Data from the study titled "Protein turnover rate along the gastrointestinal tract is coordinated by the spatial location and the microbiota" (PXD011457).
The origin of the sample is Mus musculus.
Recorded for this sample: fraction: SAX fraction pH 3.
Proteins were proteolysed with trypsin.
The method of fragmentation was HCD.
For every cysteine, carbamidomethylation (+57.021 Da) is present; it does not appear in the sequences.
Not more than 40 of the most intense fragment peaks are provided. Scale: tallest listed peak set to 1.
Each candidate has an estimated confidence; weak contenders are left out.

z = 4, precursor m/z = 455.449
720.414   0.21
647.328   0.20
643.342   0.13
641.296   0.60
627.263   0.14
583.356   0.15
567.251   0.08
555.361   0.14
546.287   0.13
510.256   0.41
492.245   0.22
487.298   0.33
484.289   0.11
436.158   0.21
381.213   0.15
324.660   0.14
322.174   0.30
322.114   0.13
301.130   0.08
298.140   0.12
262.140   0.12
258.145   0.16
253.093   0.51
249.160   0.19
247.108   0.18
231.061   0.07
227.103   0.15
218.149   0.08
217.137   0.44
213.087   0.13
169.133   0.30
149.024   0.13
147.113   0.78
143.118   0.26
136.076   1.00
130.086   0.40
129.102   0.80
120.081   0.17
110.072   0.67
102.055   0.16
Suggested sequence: DHSNLPDDDYCPRSK (probable)
PTMs: only the fixed ones
Chemical formula: C74H111N23O29S
From protein: Tyrosine-protein kinase BAZ1B (Baz1b, Q9Z277)
Taxon: Mus musculus
Measured neutral mass: 1817.767 Da
Ion assignments:
m/z 110.072: H immonium
m/z 129.102: y1-H2O
m/z 130.086: y1-NH3
m/z 136.076: Y immonium
m/z 147.113: y1
m/z 213.087: int PD
m/z 231.061: int DD
m/z 253.093: b2
m/z 322.114: b3-H2O
m/z 436.158: b4-H2O
m/z 487.298: y4
m/z 567.251: b5
m/z 647.328: y5